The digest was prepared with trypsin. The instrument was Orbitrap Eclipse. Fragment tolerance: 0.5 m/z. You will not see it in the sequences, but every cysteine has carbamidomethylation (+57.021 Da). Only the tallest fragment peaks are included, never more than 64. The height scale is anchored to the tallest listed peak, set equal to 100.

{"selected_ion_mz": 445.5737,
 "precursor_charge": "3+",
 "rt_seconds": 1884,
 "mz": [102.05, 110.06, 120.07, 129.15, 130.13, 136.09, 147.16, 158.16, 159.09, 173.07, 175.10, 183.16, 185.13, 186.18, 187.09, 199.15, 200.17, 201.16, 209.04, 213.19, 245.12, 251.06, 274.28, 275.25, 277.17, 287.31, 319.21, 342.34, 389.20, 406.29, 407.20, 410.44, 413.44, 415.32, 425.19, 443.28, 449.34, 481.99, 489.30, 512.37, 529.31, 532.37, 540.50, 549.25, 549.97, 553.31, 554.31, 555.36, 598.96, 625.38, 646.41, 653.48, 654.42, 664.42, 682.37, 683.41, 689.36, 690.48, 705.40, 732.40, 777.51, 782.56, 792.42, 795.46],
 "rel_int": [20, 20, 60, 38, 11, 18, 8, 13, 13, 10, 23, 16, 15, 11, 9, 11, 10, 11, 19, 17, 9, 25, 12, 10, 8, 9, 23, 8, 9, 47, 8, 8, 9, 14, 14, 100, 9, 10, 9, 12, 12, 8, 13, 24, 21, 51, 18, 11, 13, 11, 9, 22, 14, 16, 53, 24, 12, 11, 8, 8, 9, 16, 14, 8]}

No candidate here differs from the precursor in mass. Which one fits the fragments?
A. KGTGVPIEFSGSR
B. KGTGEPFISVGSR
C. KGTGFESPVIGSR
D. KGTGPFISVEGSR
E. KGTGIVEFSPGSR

A

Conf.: confident, 99%
Labelled peaks: y1 175.10; y3 319.21; y4 406.29; y5 553.31; y5^2 277.17; y6 682.37; y7 795.46; b5 443.28; b7 653.48; b8 782.56; y2-NH3 245.12; a5 415.32; a2 or y1-NH3 158.16; y4-NH3 or y7-H2O^2 389.20; imm. F 120.07; y4 isotope 407.20; y5 isotope 554.31; y6 isotope 683.41